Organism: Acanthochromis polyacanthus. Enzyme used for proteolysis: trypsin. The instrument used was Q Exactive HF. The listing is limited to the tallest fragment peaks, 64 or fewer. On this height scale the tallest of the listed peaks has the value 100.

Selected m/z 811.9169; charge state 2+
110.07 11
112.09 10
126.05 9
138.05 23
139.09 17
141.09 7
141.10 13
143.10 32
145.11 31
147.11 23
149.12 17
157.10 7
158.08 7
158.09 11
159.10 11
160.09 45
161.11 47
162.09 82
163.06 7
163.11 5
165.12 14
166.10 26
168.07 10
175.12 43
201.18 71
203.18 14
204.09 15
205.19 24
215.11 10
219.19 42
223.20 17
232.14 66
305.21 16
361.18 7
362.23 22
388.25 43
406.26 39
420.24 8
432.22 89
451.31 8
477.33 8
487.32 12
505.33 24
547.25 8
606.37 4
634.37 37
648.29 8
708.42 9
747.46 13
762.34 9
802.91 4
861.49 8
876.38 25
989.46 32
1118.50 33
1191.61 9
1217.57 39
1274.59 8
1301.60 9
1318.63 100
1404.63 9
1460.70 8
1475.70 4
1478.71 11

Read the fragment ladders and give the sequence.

The precursor at m/z 811.9169, charge 2+, has a neutral mass of 1621.819 Da.

The y-ion series, read from the C-terminus, with a start of 19.018 (water plus a proton):
y1 175.12: +156.10 = R
y2 232.14: +57.02 = G
y3 361.18: +129.04 = E
y4 432.22: +71.04 = A
y5 547.25: +115.03 = D
y6 648.29: +101.04 = T
y7 762.34: +114.05 = N
y8 876.38: +114.04 = N
y9 989.46: +113.08 = L/I
y10 1118.50: +129.04 = E
y11 1217.57: +99.07 = V
What is left from the last y ion to MH+: 405.26 = T with the terminal +304.21

With a proton (1.007) as the starting point, the b ladder from the N-terminus reads:
b1 406.26: +405.25 = T with the terminal +304.21
b2 505.33: +99.07 = V
b3 634.37: +129.04 = E
b4 747.46: +113.09 = L/I
b5 861.49: +114.03 = N
b ion 1191.61: +330.12 = a stretch of undetermined residues

The match is (+304.21)-TVEINNTDAEGR (calculated mass 1621.821 Da). The mass differences alone cannot distinguish L from I.

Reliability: 99%
Ion assignments: 175.12 is y1; 232.14 is y2; 361.18 is y3; 432.22 is y4; 547.25 is y5; 648.29 is y6; 762.34 is y7; 876.38 is y8; 989.46 is y9; 1118.50 is y10; 1217.57 is y11; 406.26 is b1; 505.33 is b2; 634.37 is b3; 747.46 is b4; 861.49 is b5; 1191.61 is b8; 158.09 is y1-NH3; 215.11 is y2-NH3; 487.32 is b2-H2O; 477.33 is a2; 606.37 is a3; 802.91 is parent-H2O²⁺; 112.09 is imm(R-NH3); 305.21 is intact tag